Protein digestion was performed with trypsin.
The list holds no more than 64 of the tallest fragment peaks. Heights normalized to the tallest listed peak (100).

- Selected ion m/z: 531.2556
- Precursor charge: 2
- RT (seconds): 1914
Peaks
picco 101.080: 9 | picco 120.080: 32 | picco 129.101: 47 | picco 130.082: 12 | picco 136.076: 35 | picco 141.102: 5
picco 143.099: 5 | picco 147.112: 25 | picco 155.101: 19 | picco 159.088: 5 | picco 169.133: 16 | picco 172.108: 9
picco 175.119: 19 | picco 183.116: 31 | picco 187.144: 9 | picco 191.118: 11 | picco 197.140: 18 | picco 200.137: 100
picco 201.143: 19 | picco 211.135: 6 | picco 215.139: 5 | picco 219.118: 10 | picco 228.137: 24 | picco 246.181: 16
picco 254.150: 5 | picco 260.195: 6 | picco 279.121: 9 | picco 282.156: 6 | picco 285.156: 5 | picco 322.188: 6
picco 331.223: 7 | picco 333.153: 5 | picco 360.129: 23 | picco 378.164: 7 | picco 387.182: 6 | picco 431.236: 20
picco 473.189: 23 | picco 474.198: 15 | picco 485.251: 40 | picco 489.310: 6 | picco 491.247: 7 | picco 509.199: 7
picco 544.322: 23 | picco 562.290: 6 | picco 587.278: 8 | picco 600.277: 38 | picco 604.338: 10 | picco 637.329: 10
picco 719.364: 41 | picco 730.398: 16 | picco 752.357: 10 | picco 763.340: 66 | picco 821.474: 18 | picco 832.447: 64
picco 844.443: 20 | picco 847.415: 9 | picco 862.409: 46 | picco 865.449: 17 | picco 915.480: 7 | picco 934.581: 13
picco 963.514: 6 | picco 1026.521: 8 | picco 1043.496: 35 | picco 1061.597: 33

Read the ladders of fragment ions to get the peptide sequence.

The precursor is at m/z 531.2556, its charge is 2+, and its neutral mass is 1060.497 Da.

Beginning at water plus a proton (19.018), read the y ions from the C-terminus:
y1 175.119: +156.101 = R
y2 322.188: +147.069 = F
y3 485.251: +163.063 = Y
y4 600.277: +115.026 = D
y5 763.340: +163.063 = Y
y6 862.409: +99.069 = V
From the last y ion to the intact peptide (MH+): 199.09 = perhaps A + Q (order unknown)

So far the sequence reads <199.09>VYDYFR, with masses in place of the unread parts.

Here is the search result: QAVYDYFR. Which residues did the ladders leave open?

199.09 = QA (calculated 199.096)
Whole peptide: calculated 1060.498 Da, measured 1060.497.

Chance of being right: 0.99
Fragment matches: immonium F 120.08, immonium Y 136.08, a2 172.11, y1 175.12, y2 322.19, int VYD 378.16, y3 485.25, y4 600.28, y5 763.34, y6 862.41